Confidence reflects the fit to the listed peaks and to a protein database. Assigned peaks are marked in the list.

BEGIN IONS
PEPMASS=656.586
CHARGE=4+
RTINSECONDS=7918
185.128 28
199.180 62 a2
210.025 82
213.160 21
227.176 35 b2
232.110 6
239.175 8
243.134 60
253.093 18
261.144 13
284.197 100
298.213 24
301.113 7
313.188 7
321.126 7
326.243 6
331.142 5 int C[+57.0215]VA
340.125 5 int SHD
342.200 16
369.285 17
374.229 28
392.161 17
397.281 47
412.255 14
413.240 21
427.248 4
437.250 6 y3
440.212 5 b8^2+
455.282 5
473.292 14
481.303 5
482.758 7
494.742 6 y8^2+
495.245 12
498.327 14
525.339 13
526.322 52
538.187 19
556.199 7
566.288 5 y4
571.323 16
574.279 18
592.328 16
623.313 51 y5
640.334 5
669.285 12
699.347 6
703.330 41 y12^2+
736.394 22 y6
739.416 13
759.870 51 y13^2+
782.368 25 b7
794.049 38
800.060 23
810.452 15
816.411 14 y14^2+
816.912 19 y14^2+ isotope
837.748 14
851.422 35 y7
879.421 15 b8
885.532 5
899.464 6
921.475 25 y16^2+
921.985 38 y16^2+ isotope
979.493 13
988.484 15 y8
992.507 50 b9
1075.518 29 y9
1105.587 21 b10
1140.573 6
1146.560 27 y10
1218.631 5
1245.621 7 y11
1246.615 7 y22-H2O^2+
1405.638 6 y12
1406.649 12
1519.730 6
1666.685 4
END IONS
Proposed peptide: LLESSHDPLILC[+57.0215]VASHDIGEYVR
Posterior probability: 0.99
Mods: carbamidomethylation on C12 | Explained intensity: 40% | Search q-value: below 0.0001 | Protein match: Probable V-type proton ATPase subunit H 2 (vha-15, Q22494)

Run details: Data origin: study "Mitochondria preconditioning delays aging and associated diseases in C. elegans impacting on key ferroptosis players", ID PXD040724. The analysed material came from Caenorhabditis elegans. Conditions of this sample: material: whole worms; extract: tryptic digest of worm lysate. Digest: trypsin. Recorded on Q Exactive.